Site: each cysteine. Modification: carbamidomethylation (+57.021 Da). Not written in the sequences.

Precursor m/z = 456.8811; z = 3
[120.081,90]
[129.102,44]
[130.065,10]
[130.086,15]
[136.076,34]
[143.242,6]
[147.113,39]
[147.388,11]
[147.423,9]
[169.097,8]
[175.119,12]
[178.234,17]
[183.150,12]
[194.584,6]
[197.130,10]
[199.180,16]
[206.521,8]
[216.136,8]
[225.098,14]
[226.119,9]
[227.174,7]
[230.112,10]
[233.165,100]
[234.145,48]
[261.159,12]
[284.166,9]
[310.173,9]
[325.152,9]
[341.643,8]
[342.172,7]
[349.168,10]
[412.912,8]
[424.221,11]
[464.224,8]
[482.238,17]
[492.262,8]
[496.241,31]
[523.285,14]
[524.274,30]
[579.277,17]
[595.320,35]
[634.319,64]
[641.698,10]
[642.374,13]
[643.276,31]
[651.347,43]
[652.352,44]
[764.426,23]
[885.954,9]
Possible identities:
#1 ISHSGIMM(+15.99)FDSK	0.98
Molecular formula: C58H93N15O19S2 | Theoretical neutral mass: 1367.6214 Da | Matched intensity: 38% | Bonds covered: 7 of 11 | Protein match: Zinc finger CCHC domain-containing protein 8 homolog (LOC113491755, A0A7E5V8V2) | Residues: 347-358 | Neutral mass: 1367.621 Da
Peak assignments:
* 120.081 = F immonium
* 129.102 = y1-H2O
* 130.086 = y1-NH3
* 147.113 = y1
* 216.136 = y2-H2O
* 234.145 = y2
* 349.168 = y3
* 464.224 = b5-H2O
* 482.238 = b5
* 496.241 = y4
* 579.277 = y5-CH4SO
* 595.320 = b6
* 643.276 = y5

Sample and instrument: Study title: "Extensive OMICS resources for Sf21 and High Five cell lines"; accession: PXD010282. The study covers Spodoptera frugiperda and Trichoplusia ni. The sample: strain: High Five; material: cells; extract: tryptic peptides, high pH reversed-phase prefractionated; method: MaxQuant Andromeda peak list, HCD FTMS. The digest was prepared with trypsin. Charge deconvolution was applied to those fragments whose charge was readable.